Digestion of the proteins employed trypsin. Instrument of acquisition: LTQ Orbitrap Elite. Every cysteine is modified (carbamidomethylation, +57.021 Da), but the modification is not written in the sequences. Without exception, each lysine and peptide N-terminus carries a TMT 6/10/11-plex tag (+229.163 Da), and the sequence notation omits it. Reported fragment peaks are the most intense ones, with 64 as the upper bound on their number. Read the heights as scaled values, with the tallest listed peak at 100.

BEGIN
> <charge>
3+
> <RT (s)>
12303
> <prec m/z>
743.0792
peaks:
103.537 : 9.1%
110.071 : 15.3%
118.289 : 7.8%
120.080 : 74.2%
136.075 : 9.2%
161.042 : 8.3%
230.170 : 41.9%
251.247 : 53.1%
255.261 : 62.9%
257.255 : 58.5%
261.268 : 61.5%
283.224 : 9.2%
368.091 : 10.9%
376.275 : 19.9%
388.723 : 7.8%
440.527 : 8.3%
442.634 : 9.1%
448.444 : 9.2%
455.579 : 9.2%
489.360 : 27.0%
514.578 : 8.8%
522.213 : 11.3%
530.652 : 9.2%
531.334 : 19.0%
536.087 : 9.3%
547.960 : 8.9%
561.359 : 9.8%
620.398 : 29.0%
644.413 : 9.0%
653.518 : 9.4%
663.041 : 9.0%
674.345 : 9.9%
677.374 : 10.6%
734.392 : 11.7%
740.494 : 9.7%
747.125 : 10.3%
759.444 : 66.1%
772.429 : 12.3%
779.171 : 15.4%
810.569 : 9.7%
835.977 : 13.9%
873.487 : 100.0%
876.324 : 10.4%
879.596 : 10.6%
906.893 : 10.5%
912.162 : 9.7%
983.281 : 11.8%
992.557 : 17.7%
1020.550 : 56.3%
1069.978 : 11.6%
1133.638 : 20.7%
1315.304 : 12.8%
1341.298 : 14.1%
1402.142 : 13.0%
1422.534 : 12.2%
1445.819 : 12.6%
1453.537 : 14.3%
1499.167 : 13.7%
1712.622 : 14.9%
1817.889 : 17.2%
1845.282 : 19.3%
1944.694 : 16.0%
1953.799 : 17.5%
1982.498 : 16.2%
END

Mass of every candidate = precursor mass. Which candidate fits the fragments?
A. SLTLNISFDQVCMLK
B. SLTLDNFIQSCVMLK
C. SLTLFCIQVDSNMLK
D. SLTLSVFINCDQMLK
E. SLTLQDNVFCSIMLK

B, SLTLDNFIQSCVMLK.

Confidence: confident
Peaks accounted for:
120.08  imm(F)
230.17  whole tag
376.28  y1
489.36  y2
531.33  b3
620.40  y3
644.41  b4
759.44  b5
873.49  b6
992.56  a7
1020.55  b7
1133.64  b8